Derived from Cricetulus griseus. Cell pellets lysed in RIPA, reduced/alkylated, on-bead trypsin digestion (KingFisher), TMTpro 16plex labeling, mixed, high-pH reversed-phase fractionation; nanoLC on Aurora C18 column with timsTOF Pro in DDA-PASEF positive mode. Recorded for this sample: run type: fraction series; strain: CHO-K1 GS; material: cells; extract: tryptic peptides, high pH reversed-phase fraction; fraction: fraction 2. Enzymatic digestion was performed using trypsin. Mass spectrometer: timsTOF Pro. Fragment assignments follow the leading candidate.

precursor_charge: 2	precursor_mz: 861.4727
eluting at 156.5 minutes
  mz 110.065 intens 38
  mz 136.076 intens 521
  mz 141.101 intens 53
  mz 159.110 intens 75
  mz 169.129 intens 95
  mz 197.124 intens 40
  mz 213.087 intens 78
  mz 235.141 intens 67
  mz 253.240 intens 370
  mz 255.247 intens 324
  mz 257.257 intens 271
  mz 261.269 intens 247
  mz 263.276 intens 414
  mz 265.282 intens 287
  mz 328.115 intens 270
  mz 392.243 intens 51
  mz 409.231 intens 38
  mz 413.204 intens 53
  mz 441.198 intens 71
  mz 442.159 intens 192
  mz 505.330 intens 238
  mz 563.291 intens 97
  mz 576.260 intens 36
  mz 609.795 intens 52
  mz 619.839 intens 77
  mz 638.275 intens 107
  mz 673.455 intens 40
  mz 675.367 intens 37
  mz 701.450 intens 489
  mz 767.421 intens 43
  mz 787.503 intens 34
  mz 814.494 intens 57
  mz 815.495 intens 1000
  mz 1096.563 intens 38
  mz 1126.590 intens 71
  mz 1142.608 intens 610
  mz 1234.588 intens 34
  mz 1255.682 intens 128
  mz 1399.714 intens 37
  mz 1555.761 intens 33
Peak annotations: 392.24 b1 +[+304.2071]-S, 505.33 b2 +L, 701.45 b4 +PV, 815.50 b5 +N, 1142.61 b8 +PDD, 1255.68 b9 +L, 673.46 a4, 787.50 a5, 213.09 int. PD, 328.12 int. PDD, 441.20 int. PDDL, 442.16 int. NPDD, 638.28 int. PVNPDD, 136.08 immonium Y
Potential peptides:
#1 [+304.2071]-SLPVNPDDLYVSV: probable
Formula: C72[13C]7H125N15[15N]2O25 | Monoisotopic mass: 1720.9208 Da | Mass error: +5.8 ppm | Intensity explained: 56% | Backbone bonds with an ion: 6 of 12 | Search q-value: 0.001 | Observed mass: 1720.931 Da | Order not shown by the fragments: P3-V4, P6-D8, Y10-V13